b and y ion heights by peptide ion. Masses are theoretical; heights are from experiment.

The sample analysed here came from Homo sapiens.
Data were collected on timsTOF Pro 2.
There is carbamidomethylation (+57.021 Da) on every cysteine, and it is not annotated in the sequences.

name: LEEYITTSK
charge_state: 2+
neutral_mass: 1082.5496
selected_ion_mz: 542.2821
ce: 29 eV
peakList:
  234.145: 4  # y2
  243.134: 17  # b2
  335.193: 17  # y3
  372.177: 14  # b3
  436.240: 41  # y4
  535.240: 11  # b4
  549.324: 20  # y5
  648.324: 4  # b5
  712.388: 35  # y6
  841.430: 100  # y7
  937.451: 7  # b8
  970.473: 36  # y8

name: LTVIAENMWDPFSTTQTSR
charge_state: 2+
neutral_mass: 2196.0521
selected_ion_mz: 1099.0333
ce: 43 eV
peakList:
  314.207: 100  # b3
  491.257: 13  # y4
  498.329: 59  # b5
  627.371: 75  # b6
  693.353: 82  # y6
  741.414: 38  # b7
  780.385: 30  # y7
  872.455: 70  # b8
  1024.506: 54  # y9
  1058.534: 78  # b9
  1139.533: 86  # y10
  1173.561: 43  # b10
  1325.612: 55  # y11

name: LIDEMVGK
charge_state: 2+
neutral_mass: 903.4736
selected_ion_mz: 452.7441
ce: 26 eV
peakList:
  204.134: 27  # y2
  303.203: 16  # y3
  342.202: 17  # b3
  434.243: 19  # y4
  563.286: 24  # y5
  602.285: 18  # b5
  678.313: 100  # y6
  791.397: 28  # y7

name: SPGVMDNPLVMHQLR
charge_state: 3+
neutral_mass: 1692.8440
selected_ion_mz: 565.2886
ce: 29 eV
peakList:
  242.114: 28  # b3
  341.182: 13  # b4
  342.684: 23  # y5^2
  416.262: 29  # y3
  448.760: 17  # y7^2
  472.222: 14  # b5
  497.287: 6  # y8^2
  553.320: 30  # y4
  554.308: 22  # y9^2
  587.249: 27  # b6
  611.822: 17  # y10^2
  677.342: 100  # y11^2
  684.361: 71  # y5
  701.292: 20  # b7
  703.831: 15  # b13^2
  726.876: 23  # y12^2
  755.387: 60  # y13^2
  783.429: 64  # y6
  798.345: 7  # b8
  803.913: 18  # y14^2
  896.513: 13  # y7
  911.429: 10  # b9
  993.566: 19  # y8
  1010.498: 18  # b10
  1107.609: 6  # y9
  1141.538: 3  # b11
  1222.636: 3  # y10
  1353.677: 14  # y11

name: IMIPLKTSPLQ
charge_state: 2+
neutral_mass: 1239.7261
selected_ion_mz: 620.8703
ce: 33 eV
peakList:
  245.132: 19  # b2
  260.160: 7  # y2
  357.213: 13  # y3
  358.216: 12  # b3
  444.245: 6  # y4
  455.269: 2  # b4
  545.293: 5  # y5
  673.388: 9  # y6
  696.448: 7  # b6
  786.472: 6  # y7
  797.495: 4  # b7
  883.525: 100  # y8
  884.527: 48  # b8
  981.580: 5  # b9
  996.609: 16  # y9
  1094.664: 6  # b10
  1127.649: 7  # y10

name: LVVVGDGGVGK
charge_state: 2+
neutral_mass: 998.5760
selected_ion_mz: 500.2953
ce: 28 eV
peakList:
  204.134: 19  # y2
  303.203: 14  # y3
  312.228: 19  # b3
  360.224: 4  # y4
  417.246: 10  # y5
  532.273: 17  # y6
  589.294: 89  # y7
  688.362: 100  # y8
  787.431: 58  # y9
  886.499: 17  # y10

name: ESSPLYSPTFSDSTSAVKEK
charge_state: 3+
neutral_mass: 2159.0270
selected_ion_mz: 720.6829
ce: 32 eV
peakList:
  304.114: 26  # b3
  401.167: 22  # b4
  404.250: 33  # y3
  425.237: 19  # y8^2
  482.751: 24  # y9^2
  503.319: 27  # y4
  514.251: 22  # b5
  526.267: 31  # y10^2
  574.356: 14  # y5
  599.801: 31  # y11^2
  650.325: 36  # y12^2
  661.388: 38  # y6
  677.314: 12  # b6
  698.851: 49  # y13^2
  742.367: 100  # y14^2
  762.436: 16  # y7
  764.346: 31  # b7
  823.899: 65  # y15^2
  849.468: 13  # y8
  880.441: 32  # y16^2
  928.967: 89  # y17^2
  962.447: 21  # b9
  964.495: 46  # y9
  972.483: 37  # y18^2
  1051.527: 18  # y10
  1198.595: 6  # y11
  1299.643: 27  # y12
  1396.695: 17  # y13

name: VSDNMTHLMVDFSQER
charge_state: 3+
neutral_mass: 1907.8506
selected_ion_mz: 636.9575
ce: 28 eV
peakList:
  393.166: 50  # b7^2
  432.220: 38  # y3
  515.228: 46  # b9^2
  519.252: 60  # y4
  547.218: 18  # b5
  562.774: 40  # y9^2
  564.762: 53  # b10^2
  622.276: 57  # b11^2
  631.303: 6  # y10^2
  648.266: 42  # b6
  666.321: 86  # y5
  681.827: 18  # y11^2
  747.347: 33  # y12^2
  781.348: 93  # y6
  785.325: 48  # b7
  804.369: 35  # y13^2
  861.882: 92  # y14^2
  880.416: 100  # y7
  898.409: 62  # b8
  905.398: 60  # y15^2
  1011.456: 16  # y8
  1029.449: 25  # b9
  1124.541: 18  # y9
  1261.599: 14  # y10

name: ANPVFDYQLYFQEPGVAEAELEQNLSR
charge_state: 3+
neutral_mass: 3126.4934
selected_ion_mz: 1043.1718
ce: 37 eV
peakList:
  262.151: 46  # y2
  283.140: 28  # b3
  375.235: 42  # y3
  382.208: 38  # b4
  489.278: 57  # y4
  529.277: 54  # b5
  617.337: 20  # y5
  630.315: 46  # y11^2
  644.304: 36  # b6
  679.849: 57  # y12^2
  746.379: 33  # y6
  756.886: 100  # y14^2
  807.367: 17  # b7
  821.408: 57  # y15^2
  859.463: 40  # y7
  885.437: 39  # y16^2
  935.426: 47  # b8
  958.971: 46  # y17^2
  988.506: 42  # y8
  1040.503: 63  # y18^2
  1048.510: 59  # b9
  1059.543: 67  # y9
  1161.074: 45  # y20^2
  1188.585: 8  # y10
  1211.573: 31  # b10
  1242.606: 44  # y21^2
  1259.623: 38  # y11
  1358.642: 7  # b11
  1373.653: 41  # y23^2
  1512.765: 29  # y14
  1615.743: 30  # b13